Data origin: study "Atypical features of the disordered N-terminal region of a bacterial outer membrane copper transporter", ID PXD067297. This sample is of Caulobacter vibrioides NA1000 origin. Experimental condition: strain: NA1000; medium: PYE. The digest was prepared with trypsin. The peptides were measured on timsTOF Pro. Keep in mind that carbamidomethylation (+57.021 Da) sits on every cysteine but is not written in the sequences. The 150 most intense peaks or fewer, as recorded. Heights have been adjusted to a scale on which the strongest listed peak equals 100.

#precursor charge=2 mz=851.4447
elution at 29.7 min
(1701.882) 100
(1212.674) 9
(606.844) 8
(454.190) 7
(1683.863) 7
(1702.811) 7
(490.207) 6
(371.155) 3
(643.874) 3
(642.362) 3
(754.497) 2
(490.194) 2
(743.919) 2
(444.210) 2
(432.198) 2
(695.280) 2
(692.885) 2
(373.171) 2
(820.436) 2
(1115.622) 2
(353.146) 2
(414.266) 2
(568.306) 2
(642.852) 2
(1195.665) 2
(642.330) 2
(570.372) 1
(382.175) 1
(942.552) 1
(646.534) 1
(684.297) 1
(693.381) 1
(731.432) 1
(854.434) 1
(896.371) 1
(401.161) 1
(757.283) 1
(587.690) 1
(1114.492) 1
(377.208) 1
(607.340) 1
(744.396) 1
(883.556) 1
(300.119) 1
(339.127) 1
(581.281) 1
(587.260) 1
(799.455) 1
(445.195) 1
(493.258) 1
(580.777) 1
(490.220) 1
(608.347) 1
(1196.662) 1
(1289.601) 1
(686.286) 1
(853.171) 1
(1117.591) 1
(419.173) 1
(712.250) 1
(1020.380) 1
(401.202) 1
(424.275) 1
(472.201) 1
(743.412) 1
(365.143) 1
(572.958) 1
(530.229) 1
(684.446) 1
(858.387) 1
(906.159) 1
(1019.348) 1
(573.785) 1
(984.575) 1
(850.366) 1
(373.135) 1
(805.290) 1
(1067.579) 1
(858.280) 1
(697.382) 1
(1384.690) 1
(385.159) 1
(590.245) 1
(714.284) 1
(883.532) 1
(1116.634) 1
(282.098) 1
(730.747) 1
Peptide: TDTTAPMTEALRPVAK
ID confidence: 90%
Elemental formula: C72H124N20O25S
Monoisotopic mass: 1700.8767 Da
Precursor mass error: -1.1 ppm
Protein's organism: Caulobacter vibrioides
Precursor neutral mass: 1700.875 Da
Stretches of unproven order: T1-D2, A10-L11, P13-K16
Ion assignments: 414.266 = y4 | 570.372 = y5 +R | 754.497 = y7 +AL | 883.532 = y8 +E | 984.575 = y9 +T | 1115.622 = y10 +M | 1212.674 = y11 +P | 606.844 = y11 2+ | 642.362 = y12 2+ +A | 692.885 = y13 2+ +T | 743.412 = y14 2+ +T | 419.173 = b4 | 490.220 = b5 +A | 587.260 = b6 +P | 1195.665 = y11-NH3 | 300.119 = b3-H2O | 401.161 = b4-H2O | 472.201 = b5-H2O | 1114.492 = b11-H2O | 1701.882 = precursor | 607.340 = y11 2+ M+1 | 693.381 = y13 2+ M+1 | 1116.634 = y10 M+1 | 1196.662 = y11-NH3 M+1